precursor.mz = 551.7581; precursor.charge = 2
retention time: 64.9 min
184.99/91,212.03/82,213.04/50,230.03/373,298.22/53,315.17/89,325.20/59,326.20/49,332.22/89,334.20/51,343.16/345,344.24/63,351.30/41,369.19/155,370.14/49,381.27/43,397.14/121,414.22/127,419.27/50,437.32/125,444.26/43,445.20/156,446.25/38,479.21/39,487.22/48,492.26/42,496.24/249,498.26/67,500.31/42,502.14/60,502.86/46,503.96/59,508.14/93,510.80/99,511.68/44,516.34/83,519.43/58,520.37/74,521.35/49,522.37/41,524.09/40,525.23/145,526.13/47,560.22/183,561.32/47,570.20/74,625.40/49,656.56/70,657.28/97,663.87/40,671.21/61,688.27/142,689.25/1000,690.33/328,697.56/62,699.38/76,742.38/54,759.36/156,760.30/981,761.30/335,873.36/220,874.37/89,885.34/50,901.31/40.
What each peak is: y1+ = 184.99, y2+ = 332.22, y3+ = 445.20, y4+ = 560.22, y5+ = 689.25, y6+ = 760.30, y7+ = 873.36, y7++ = 437.32, b2+ = 230.03, b3+ = 343.16, b4+ = 414.22, y5-H2O+ = 671.21, y6-H2O+ = 742.38, b2-H2O+ = 212.03, b3-H2O+ = 325.20, b4-NH3+ = 397.14, b5-H2O+ = 525.23, b8-NH3+ = 901.31, a3+ or y2-NH3+ = 315.17, y3+ isotope = 446.25, y4+ isotope = 561.32, y5+ isotope = 690.33, y6+ isotope = 761.30, y7+ isotope = 874.37
Peptide matches:
  DNLAEDIM(ox)R(+10), secure, 99%
Mods: oxidation on M8 and a heavy SILAC label on R9; Precursor error: +1.5 ppm; Share of listed intensity explained: 65%; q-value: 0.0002; Protein: Vimentin (VIM, P08670); Species: Homo sapiens; Order taken from the database: D1-N2

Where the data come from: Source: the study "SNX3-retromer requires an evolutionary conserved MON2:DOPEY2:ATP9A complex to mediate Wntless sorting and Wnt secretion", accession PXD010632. organism=Homo sapiens. The sample: strain: RPE-1; material: cell lysate; extract: GFP nanotrap immunoprecipitation; silac channels: GFP (light), GFP-SNX3 (medium), GFP-SNX12 (heavy). The proteins underwent trypsin digestion. Which instrument and fragmentation? LTQ Orbitrap Velos and CID. Fragment m/z values are accurate only to about 0.5.